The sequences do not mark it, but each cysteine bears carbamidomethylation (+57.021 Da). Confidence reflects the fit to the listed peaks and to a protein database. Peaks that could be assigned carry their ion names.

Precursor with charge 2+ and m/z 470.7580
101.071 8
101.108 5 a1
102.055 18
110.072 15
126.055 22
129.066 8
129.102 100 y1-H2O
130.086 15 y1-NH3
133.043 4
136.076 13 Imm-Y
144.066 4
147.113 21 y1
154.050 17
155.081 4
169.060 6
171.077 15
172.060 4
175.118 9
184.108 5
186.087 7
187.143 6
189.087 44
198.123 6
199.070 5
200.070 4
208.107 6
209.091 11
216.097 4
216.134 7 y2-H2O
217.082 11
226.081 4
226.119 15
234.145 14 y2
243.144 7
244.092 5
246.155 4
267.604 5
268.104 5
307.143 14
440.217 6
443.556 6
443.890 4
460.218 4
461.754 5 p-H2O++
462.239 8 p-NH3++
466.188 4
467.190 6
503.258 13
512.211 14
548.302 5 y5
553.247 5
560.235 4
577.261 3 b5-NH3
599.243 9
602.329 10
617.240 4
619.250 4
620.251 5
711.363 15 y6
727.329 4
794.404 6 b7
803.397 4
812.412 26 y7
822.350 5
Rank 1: KTYNSISK
Assignment confidence: 0.99
Other possibilities: none in contention
Formula: C41H69N11O14; Monoisotopic mass: 939.5025 Da; Explained intensity: 37%; Bond coverage: 5 of 7; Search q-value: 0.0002; Organism: Mus musculus

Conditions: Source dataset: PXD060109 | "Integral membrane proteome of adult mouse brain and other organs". Species: Mus musculus. Proteins were cut into peptides with trypsin.